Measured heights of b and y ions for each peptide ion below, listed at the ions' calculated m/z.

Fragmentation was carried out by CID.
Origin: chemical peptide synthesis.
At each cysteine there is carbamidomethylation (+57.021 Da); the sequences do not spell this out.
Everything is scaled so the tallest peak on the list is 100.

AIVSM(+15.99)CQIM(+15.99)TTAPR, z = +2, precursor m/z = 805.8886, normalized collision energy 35
272.1717	51	y2+
284.1969	3	b3+
343.2088	52	y3+
444.2565	25	y4+
518.2643	8	b5+
545.3042	50	y5+
547.2601	5	y9++
620.7778	10	y10++
664.2938	100	y11++
678.2949	11	b6+
692.3396	54	y6+
713.8280	69	y12++
770.3701	15	y13++
919.4376	32	b8+
933.4822	20	y8+
1066.4730	22	b9+
1093.5128	43	y9+
1167.5206	18	b10+
1240.5482	12	y10+
1268.5684	29	b11+
1327.5803	30	y11+
1339.6055	63	b12+
1426.6487	4	y12+
1436.6582	2	b13+

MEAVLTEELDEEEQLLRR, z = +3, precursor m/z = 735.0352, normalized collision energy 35
261.0904	8	b2+
332.1275	11	b3+
431.1959	5	b4+
536.7909	2	y8++
544.2800	3	b5+
594.3044	2	y9++
645.3276	2	b6+
650.8464	2	y10++
685.4468	2	y5+
715.3677	5	y11++
779.8890	13	y12++
830.4128	44	y13++
886.9549	78	y14++
972.0076	100	y16++
1036.5289	19	y17++
1131.5238	1	b10+
1260.5664	2	b11+

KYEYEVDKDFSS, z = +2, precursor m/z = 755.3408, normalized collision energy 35
292.1656	9	b2+
340.1503	4	y3+
349.6532	2	y6++
421.2082	15	b3+
455.1772	2	y4+
528.2559	2	b8++
545.2404	1	y9++
583.2722	38	y5+
584.2715	24	b4+
585.7693	22	b9++
609.7617	2	y10++
659.3035	100	b10++
691.2933	2	y11++
698.2991	43	y6+
702.8195	80	b11++
713.3141	37	b5+
797.3676	33	y7+
812.3825	60	b6+
926.4102	22	y8+
927.4094	72	b7+
1055.5044	27	b8+
1089.4735	41	y9+
1170.5314	23	b9+
1218.5161	33	y10+
1317.5997	10	b10+
1381.5795	46	y11+

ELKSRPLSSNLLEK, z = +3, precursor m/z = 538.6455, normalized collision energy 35
276.1554	10	y2+
452.2609	20	y8++
458.2609	30	b4+
500.7873	10	y9++
578.8379	30	y10++
613.3486	10	b11++
622.3539	100	y11++
686.4014	40	y12++
703.3985	10	y6+
711.4148	10	b6+
734.4119	30	b13++
790.4305	20	y7+

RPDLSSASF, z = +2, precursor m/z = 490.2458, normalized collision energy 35
166.0863	46	y1+
253.1183	61	y2+
254.1611	12	b2+
324.1554	4	y3+
364.1903	6	b7++
369.1881	1	b3+
407.7063	69	b8++
411.1874	5	y4+
482.2722	50	b4+
498.2195	2	y5+
569.3042	11	b5+
656.3362	12	b6+
726.3304	2	y7+
727.3734	92	b7+
814.4053	100	b8+